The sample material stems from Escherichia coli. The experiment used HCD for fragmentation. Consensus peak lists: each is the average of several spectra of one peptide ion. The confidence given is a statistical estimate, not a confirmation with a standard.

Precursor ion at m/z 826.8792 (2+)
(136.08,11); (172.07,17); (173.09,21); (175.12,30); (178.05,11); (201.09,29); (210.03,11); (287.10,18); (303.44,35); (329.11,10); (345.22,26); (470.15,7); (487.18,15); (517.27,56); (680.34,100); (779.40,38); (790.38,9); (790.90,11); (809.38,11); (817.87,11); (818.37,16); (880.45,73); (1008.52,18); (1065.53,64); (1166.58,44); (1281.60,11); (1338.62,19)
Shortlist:
* AENGDTGQTVYGDAVR - 99%
Modifications: none
Chemical formula: C67H105N21O28
Calculated monoisotopic mass: 1651.7438 Da
Intensity explained: 86%
Bond coverage: 12 of 15
Fragment assignments: 680.34 y6 | 880.45 y8 | 1065.53 y10 | 517.27 y5 | 1166.58 y11 | 779.40 y7 | 175.12 y1 | 201.09 b2 | 345.22 y3 | 173.09 a2 | 1338.62 y13 | 1008.52 y9 | 287.10 int. NGD | 172.07 int. NG | 818.37 precursor-NH3^2 | 487.18 b5 | 136.08 imm Y | 1281.60 y12 | 817.87 precursor-H2O^2 | 470.15 b5-NH3